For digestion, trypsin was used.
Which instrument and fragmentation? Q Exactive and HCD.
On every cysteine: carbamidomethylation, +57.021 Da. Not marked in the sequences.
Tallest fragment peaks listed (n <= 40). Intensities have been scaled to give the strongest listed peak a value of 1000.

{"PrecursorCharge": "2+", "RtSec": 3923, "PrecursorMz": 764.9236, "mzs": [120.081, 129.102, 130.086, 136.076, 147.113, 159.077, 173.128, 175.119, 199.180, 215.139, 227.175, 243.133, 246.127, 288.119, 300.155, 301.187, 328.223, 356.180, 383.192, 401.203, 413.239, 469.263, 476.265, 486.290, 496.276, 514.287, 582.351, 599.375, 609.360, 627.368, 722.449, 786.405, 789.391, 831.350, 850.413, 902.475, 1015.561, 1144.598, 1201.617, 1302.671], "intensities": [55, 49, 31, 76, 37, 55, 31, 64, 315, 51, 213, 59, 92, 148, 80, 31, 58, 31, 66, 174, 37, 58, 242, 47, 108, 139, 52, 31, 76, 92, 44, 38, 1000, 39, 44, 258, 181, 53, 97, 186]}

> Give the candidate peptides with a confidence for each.
LLTGELLPTDGMIR - 99%

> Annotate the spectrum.
mz,ion
175.12,y1
476.27,y4
789.39,y7
902.48,y8
1015.56,y9
1144.60,y10
1201.62,y11
1302.67,y12
227.18,b2
328.22,b3
514.29,b5
627.37,b6
496.28,b5-H2O
609.36,b6-H2O
722.45,b7-H2O
199.18,a2
486.29,a5
599.38,a6
159.08,int. TG
215.14,int. LT
243.13,int. EL
288.12,int. TGE
300.16,int. GEL
401.20,int. LTGE
413.24,int. GELL

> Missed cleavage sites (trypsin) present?
The peptide contains none.

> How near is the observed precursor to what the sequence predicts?
The error is -0.3 ppm relative to the theoretical m/z of 764.9238.

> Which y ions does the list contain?
y1, y4, y7, y8, y9, y10, y11 and y12.